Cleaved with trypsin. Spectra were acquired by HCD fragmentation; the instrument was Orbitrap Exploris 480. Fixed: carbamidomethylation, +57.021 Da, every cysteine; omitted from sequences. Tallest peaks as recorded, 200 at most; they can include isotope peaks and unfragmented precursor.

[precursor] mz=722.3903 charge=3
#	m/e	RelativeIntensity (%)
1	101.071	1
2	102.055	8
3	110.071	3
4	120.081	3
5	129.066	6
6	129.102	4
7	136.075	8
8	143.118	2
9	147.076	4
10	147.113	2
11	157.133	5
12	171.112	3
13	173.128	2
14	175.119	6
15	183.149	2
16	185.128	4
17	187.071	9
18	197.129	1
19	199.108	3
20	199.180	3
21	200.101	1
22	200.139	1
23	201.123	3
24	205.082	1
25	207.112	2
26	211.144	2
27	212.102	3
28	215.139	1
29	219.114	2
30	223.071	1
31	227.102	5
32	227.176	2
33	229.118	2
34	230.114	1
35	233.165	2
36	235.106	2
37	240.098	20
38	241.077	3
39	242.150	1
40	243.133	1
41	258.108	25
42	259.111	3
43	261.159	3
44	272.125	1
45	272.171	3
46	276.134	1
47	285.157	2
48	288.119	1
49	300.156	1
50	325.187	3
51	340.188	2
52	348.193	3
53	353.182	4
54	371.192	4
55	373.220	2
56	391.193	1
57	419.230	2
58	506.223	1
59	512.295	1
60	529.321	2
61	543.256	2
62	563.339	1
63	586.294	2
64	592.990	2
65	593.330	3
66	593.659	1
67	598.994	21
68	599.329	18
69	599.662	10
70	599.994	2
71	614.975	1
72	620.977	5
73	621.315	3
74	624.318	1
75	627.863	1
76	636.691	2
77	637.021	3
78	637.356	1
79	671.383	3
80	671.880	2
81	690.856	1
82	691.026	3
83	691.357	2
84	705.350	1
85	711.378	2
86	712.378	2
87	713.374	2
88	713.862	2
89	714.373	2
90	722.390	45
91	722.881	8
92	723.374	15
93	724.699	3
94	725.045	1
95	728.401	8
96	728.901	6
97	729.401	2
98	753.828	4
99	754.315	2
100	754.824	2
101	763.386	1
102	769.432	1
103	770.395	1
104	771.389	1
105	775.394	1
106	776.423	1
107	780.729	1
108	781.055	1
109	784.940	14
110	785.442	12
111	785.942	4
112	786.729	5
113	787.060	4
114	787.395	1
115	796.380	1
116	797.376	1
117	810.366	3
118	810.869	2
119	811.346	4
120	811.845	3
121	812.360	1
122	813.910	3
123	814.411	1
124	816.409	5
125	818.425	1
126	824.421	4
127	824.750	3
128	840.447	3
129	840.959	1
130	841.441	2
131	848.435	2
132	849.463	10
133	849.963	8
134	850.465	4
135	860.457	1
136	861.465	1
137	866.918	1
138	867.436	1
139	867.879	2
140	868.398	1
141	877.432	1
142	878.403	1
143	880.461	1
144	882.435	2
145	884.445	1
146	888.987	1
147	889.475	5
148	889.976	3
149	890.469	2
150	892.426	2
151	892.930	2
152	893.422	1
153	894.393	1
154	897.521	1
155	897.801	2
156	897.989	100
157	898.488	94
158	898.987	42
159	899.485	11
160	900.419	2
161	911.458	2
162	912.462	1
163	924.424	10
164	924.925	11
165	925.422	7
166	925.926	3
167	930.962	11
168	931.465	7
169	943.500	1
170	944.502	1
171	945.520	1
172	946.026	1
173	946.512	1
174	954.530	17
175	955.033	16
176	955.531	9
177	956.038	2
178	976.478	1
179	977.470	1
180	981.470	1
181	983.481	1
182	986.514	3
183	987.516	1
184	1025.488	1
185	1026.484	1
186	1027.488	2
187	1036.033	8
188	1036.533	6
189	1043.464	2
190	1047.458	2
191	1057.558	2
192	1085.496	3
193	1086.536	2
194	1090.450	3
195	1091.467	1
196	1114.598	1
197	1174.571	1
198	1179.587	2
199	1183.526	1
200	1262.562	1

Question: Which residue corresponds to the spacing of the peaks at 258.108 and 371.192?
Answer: It works out to 113.084, which fits leucine or isoleucine (L/I) (residue mass 113.084).

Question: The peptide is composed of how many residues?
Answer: 18 residues long.

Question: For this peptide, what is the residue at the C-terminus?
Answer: Arginine, i.e. R.

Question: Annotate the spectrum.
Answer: 897.989 = y15^2, 898.488 = y15^2+i, 722.390 = precursor^3, 898.987 = y15^2+2i, 258.108 = b2, 598.994 = y15^3, 240.098 = b2-18, 599.329 = y15^3+i, 954.530 = y16^2, 955.033 = y16^2+i, 784.940 = y13^2, 785.442 = y13^2+i, 899.485 = y15^2+3i, 599.662 = y15^3+2i, 849.463 = y14^2, 955.531 = y16^2+2i, 102.055 = a1, 728.401 = y12^2, 849.963 = y14^2+i, 728.901 = y12^2+i, 175.119 = y1, 227.102 = int(PE), 889.475 = y15-17^2, 371.192 = b3, 785.942 = y13^2+2i, 353.182 = b3-18, 824.421 = b7, 850.465 = y14^2+2i, 671.383 = y11^2, 889.976 = y15-17^2+i, 199.180 = int(IL-28), 171.112 = int(PT-28), 199.108 = int(PT), 637.021 = y16^3+i, 259.111 = b2+i, 636.691 = y16^3, 529.321 = y4, 599.994 = y15^3+3i, 227.176 = int(IL), 671.880 = y11^2+i, 729.401 = y12^2+2i, 956.038 = y16^2+3i, 340.188 = int(LPE), 183.149 = int(LP-28), 911.458 = b8, 211.144 = int(LP), 945.520 = y16-18^2, 888.987 = y15-18^2, 912.462 = b8+i, 243.133 = int(EL), 230.114 = a2, 840.959 = y14-17^2, 946.026 = y16-18^2+i, 563.339 = y9^2, 637.356 = y16^3+2i, 215.139 = int(EL-28), 627.863 = y10^2, 242.150 = int(QL), 101.071 = immonium Q, 512.295 = y4-17, 776.423 = y13-17^2

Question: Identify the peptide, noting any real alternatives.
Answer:
- EQLPELNSEQILLEPTRR (secure)